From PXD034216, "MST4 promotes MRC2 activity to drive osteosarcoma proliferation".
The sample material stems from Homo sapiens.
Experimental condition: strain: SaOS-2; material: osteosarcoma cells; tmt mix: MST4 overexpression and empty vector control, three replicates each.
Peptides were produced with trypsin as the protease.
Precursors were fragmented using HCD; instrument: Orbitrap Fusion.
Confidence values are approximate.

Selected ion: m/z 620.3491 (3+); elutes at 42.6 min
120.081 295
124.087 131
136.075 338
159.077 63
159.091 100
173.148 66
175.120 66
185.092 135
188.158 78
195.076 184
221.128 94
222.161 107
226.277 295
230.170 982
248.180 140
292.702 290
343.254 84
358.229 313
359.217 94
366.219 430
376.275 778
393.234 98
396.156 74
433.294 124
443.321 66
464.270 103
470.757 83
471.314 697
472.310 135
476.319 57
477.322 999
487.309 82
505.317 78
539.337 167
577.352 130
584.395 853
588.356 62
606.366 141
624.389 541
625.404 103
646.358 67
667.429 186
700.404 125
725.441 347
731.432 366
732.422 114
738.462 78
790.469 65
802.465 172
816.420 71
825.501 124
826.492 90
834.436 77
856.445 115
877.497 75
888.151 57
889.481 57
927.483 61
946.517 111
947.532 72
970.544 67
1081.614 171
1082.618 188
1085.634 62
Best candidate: (tmt)-QILM(ox)ASGSTTFTK(tmt) (99%)
Elemental formula: C76[13C]8H141N17[15N]2O25S | Theoretical neutral mass: 1858.0276 Da | Precursor mass error: -1.1 ppm | Explained intensity: 56% | Species: Homo sapiens | Precursor neutral mass: 1858.025 Da | Residues the ladder does not order: none
Peak annotations:
- 120.081: imm(F)
- 159.077: AS internal
- 230.170: cleaved tag
- 358.229: b1+
- 376.275: y1+
- 443.321: a2+
- 471.314: b2+
- 477.322: y2+
- 584.395: b3+
- 624.389: y3+
- 667.429: b4-CH4SO+
- 725.441: y4+
- 731.432: b4+
- 802.465: b5+
- 825.501: b6-CH4SO+
- 826.492: y5+
- 946.517: b7+
- 970.544: y7+